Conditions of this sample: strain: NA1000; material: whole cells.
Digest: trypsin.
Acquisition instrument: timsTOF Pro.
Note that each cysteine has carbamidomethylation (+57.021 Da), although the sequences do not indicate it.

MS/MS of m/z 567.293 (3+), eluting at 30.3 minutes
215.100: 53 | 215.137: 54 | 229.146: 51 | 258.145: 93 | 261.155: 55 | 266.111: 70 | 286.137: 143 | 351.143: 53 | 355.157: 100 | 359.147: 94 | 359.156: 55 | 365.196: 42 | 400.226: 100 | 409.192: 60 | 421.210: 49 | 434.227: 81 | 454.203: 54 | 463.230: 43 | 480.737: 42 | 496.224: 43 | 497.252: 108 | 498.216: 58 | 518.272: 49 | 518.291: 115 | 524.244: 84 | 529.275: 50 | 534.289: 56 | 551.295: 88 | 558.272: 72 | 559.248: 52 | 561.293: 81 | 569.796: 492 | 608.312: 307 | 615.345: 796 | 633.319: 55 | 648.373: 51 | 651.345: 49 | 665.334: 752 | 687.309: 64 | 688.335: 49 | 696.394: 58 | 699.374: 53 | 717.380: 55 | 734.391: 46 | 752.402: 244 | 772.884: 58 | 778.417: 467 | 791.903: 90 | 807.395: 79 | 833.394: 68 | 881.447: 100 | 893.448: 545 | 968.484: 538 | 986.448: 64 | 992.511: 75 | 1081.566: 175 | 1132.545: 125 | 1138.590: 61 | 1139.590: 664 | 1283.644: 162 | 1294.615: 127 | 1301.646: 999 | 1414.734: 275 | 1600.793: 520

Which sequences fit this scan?
* VGELYGLSEHPSVAGGK 99%

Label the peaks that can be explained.
1301.646: y13
615.345: y7
968.484: y10
1600.793: y16
569.796: y12++
1414.734: y14
752.402: y8
1081.566: y11
1283.644: y13-H2O
286.137: b3
518.291: y6
881.447: y9
258.145: a3
791.903: y16-H2O++
561.293: parent-H2O+++
1138.590: y12
261.155: y3
421.210: int(YGLS)
734.391: y8-H2O

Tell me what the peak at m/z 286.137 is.
The peak at m/z 286.137 comes from b3, that is, the first 3 residues (VGE), charge 1+.

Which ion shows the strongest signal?
At m/z 1301.646: y13, corresponding to the last 13 residues (YGLSEHPSVAGGK), charge 1+.

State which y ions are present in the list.
y3, y6, y7, y8, y9, y10, y11, y12, y13, y14 and y16.

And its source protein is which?
ATP-dependent helicase hrpB (CCNA_01243, A0A0H3C8Z1), residues 744 to 760.